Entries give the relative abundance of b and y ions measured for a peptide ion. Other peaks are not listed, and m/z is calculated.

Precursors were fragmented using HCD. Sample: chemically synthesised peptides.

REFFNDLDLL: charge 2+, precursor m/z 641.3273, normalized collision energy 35
[132.102,8] (y1+)
[245.186,17] (y2+)
[405.182,7] (b6++)
[433.219,8] (b3+)
[580.288,8] (b4+)
[694.331,6] (b5+)
[809.358,50] (b6+)
[922.442,6] (b7+)
[1037.469,100] (b8+)
[1150.553,7] (b9+)

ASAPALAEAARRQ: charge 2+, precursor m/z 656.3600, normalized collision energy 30
[147.076,56] (y1+)
[303.178,13] (y2+)
[398.203,13] (b5+)
[493.281,15] (y9++)
[541.807,100] (y10++)
[577.325,34] (y11++)
[583.325,92] (b12++)
[601.353,26] (y5+)
[711.367,13] (b8+)
[730.395,10] (y6+)
[801.433,11] (y7+)
[1082.607,10] (y10+)

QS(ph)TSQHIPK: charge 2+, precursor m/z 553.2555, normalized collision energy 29
[147.113,9] (y1+)
[244.166,100] (y2+)
[296.064,2] (b2+)
[355.203,2] (y6++)
[357.250,10] (y3+)
[405.727,2] (y7++)
[489.226,2] (y8++)
[494.309,5] (y4+)
[622.367,2] (y5+)
[709.399,4] (y6+)
[749.261,2] (b6+)
[810.447,5] (y7+)
[862.345,2] (b7+)
[977.445,2] (y8+)

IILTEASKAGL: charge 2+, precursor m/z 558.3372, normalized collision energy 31
[132.102,15] (y1+)
[227.175,100] (b2+)
[340.259,9] (b3+)
[388.255,14] (y4+)
[475.287,16] (y5+)
[546.325,41] (y6+)
[675.367,38] (y7+)
[776.415,59] (y8+)
[889.499,71] (y9+)
[1002.583,8] (y10+)